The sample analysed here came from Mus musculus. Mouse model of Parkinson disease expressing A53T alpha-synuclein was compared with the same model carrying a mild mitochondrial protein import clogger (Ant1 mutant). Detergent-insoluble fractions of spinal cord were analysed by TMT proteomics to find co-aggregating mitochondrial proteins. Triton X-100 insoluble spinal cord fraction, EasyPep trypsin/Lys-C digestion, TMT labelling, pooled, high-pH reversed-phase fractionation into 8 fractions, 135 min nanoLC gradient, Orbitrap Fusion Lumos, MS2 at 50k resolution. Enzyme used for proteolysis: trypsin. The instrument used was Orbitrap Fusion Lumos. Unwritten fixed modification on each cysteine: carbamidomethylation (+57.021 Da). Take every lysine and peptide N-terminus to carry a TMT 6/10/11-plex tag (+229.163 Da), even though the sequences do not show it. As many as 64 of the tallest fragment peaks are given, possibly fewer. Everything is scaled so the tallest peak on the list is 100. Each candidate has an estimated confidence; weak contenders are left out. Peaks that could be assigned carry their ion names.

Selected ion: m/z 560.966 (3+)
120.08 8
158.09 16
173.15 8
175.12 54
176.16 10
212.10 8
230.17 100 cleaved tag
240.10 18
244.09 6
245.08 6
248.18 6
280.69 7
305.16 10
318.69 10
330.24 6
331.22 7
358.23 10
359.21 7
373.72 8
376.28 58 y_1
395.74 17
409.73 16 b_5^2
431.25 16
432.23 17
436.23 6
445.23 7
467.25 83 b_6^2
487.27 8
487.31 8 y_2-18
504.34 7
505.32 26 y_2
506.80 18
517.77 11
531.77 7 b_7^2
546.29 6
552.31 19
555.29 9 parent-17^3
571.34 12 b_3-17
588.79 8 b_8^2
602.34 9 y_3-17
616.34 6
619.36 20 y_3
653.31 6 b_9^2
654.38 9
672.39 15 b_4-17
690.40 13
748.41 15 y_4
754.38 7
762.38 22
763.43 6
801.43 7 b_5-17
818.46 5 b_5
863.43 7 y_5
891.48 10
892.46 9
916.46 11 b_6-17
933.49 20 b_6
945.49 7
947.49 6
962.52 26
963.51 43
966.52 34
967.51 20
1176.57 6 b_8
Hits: {"RTTTEDENEK": 0.99}
Mods: only the fixed ones; Formula: C63[13C]8H119N17[15N]2O27; Bonds covered: 5 of 9; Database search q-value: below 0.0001; From protein: Microtubule cross-linking factor 3 (Mtcl3, Q6NZL0); Protein positions: 460-469; Observed mass: 1679.876 Da